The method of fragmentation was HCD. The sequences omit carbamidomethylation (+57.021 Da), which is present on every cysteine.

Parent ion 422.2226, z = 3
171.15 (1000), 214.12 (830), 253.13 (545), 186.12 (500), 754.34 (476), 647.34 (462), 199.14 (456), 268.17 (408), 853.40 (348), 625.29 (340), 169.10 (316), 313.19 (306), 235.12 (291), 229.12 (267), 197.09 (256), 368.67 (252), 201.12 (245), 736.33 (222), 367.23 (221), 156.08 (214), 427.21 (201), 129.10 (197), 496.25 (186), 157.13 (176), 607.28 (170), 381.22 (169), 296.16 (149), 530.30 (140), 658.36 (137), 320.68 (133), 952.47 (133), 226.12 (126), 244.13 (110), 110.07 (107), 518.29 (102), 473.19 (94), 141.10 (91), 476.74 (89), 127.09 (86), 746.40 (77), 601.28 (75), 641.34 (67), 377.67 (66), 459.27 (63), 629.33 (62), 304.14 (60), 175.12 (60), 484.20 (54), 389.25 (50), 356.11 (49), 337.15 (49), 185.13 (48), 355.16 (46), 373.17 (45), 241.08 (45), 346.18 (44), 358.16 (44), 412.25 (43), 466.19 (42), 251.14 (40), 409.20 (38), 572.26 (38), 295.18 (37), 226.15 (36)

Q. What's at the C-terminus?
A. It is histidine (H).

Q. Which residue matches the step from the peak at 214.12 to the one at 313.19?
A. Peak-to-peak difference 99.07; matches valine (V), residue mass 99.07.

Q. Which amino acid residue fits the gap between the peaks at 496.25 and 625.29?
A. They sit 129.04 apart, and that matches glutamate (E) (residue mass 129.04).

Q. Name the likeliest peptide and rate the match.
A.
#1 VNVVVEEDKPH (prob. 99%)

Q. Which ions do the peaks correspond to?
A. 110.07 -> immonium H, 156.08 -> y1, 171.15 -> int VV-CO, 186.12 -> a2, 197.09 -> b2-NH3, 199.14 -> int VV, 201.12 -> int VE-CO, 214.12 -> b2, 226.15 -> int KP, 229.12 -> int VE, 235.12 -> y2-H2O, 244.13 -> int DK, 253.13 -> y2, 295.18 -> b3-H2O, 296.16 -> b3-NH3, 304.14 -> y5-H2O++, 313.19 -> b3, 355.16 -> int EDK-H2O, 358.16 -> int VEE, 368.67 -> y6-H2O++, 373.17 -> int EDK, 377.67 -> y6++, 381.22 -> y3, 412.25 -> b4, 427.21 -> y7++, 473.19 -> int VEED, 476.74 -> y8++, 496.25 -> y4, 607.28 -> y5-H2O, 625.29 -> y5, 736.33 -> y6-H2O, 754.34 -> y6, 853.40 -> y7, 952.47 -> y8

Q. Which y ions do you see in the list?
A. y1, y2, y3, y4, y5, y6, y7 and y8.

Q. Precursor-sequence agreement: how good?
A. Calculated m/z: 422.2226; error: 0.0 ppm.

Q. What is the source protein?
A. Cancer/testis antigen 55 (CT55, Q8WUE5), residues 76 to 86.